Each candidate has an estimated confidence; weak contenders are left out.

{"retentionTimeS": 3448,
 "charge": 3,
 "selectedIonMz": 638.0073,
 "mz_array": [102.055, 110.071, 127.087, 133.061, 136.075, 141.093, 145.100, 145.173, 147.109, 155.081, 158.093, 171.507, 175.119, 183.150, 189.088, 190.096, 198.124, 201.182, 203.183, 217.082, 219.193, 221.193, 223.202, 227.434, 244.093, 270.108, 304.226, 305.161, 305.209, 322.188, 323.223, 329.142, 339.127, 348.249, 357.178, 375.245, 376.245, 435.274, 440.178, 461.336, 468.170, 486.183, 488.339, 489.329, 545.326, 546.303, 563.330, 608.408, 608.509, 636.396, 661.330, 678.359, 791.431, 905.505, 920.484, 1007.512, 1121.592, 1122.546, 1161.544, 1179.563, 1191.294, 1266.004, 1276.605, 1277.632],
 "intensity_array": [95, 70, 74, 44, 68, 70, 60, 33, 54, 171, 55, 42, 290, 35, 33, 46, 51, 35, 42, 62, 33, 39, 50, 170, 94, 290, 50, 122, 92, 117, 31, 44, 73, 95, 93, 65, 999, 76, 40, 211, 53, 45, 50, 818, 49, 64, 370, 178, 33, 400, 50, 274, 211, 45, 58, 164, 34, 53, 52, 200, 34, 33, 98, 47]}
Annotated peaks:
- 175.119: y(1)
- 322.188: y(2)
- 435.274: y(3)
- 563.330: y(4)
- 678.359: y(5)
- 791.431: y(6)
- 920.484: y(7)
- 1007.512: y(8)
- 1122.546: y(9)
- 1179.563: y(10)
- 1276.605: y(11)
- 376.245: b(1)
- 489.329: b(2)
- 636.396: b(3)
- 905.505: b(6)
- 1121.592: b(8)
- 158.093: y(1)-17
- 305.161: y(2)-17
- 546.303: y(4)-17
- 661.330: y(5)-17
- 1161.544: y(10)-18
- 348.249: a(1)
- 461.336: a(2)
- 608.408: a(3)
- 127.087: internal PG-28
- 155.081: internal PG
- 189.088: internal SE-28
- 217.082: internal SE
- 244.093: internal DQ
- 270.108: internal PGD
- 357.178: internal IDQ
- 486.183: internal PGDSE
- 102.055: Imm-E
Leading candidate: [iTRAQ8plex]-ALFPGDSEIDQLFR - confident
Formula: C80[13C]7H134N21[15N]O26
Calculated mass: 1911.0045 Da
Precursor error: -2.3 ppm
Bond coverage: 13 of 13
Order not fixed by the main ion series: none

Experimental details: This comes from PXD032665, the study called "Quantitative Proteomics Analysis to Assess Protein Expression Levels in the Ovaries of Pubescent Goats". Sample source (organism): Capra hircus. Experimental condition: strain: Anhui white goat; material: ovary; itraq mix: prepubertal and pubertal ovaries. Proteins were subjected to digestion with trypsin. Instrument used: Q Exactive HF.